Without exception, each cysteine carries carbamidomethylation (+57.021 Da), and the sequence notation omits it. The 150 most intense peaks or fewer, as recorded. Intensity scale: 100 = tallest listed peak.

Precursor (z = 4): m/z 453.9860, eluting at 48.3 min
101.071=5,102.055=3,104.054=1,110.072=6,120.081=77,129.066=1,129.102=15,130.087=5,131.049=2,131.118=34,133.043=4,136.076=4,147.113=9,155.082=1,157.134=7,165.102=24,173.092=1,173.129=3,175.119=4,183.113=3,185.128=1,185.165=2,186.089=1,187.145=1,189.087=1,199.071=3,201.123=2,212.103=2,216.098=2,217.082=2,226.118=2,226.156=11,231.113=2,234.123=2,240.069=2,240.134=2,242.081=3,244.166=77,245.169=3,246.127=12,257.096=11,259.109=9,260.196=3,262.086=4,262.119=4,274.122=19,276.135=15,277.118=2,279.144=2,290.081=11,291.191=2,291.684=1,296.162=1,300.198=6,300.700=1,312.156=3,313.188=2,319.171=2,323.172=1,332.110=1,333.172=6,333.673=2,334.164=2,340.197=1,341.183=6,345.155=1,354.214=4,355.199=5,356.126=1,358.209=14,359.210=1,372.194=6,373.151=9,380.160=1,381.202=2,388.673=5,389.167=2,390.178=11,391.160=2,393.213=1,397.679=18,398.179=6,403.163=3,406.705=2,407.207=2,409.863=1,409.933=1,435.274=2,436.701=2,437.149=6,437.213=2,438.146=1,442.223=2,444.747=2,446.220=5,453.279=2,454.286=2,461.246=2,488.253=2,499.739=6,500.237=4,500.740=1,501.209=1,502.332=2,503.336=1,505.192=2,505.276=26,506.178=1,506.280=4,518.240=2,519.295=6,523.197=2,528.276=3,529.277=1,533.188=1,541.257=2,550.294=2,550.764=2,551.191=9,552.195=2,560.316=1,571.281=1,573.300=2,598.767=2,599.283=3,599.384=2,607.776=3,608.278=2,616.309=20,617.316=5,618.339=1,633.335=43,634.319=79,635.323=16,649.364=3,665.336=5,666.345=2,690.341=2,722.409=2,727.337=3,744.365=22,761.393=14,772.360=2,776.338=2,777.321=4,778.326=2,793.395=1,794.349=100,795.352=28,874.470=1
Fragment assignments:
102.055	immonium E
110.072	immonium H
120.081	immonium F
129.102	y1-H2O
130.087	y1-NH3
147.113	y1
260.196	y2
291.684	y5-NH3++
300.198	y5++
300.700	y5++ M+1
332.110	int(DTD)
333.172	b5++
333.673	b5++ M+1
340.197	int(PNK)
406.705	b6++
407.207	b6++ M+1
442.223	b7++
453.279	int(PNKL)
499.739	b8++
500.237	b8++ M+1
500.740	b8++ M+2
502.332	y4
503.336	y4 M+1
528.276	b4
529.277	b4 M+1
541.257	b9-H2O++
598.767	b10-H2O++
599.384	y5
607.776	b10++
608.278	b10++ M+1
634.319	y11-H2O++
665.336	b5
666.345	b5 M+1
772.360	y13++
Plausible peptides:
1) RLEEHFADTDPNKLK, 0.99
Elemental formula: C79H125N23O26 | Calculated mass: 1811.9166 Da | Error: -0.9 ppm | Matched intensity: 25% | Bonds covered: 10 of 14 | Protein match: NADH dehydrogenase [ubiquinone] 1 beta subcomplex subunit 11, mitochondrial (DPMN_017305, A0A9D4S814) | Residues: 58-72 | Neutral mass: 1811.915 Da
Further peaks fit a co-eluting peptide: LCEFNPK (2+, m/z 454.22): y2 244.166, b2 274.122, y3 358.209, b3 403.163, y4 505.276, y6 794.349

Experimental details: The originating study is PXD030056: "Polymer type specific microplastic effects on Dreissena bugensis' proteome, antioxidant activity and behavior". Organism of origin: Dreissena rostriformis bugensis. The sample: material: digestive gland. The sample was digested using trypsin. Mass spectrometer used: Q Exactive HF-X.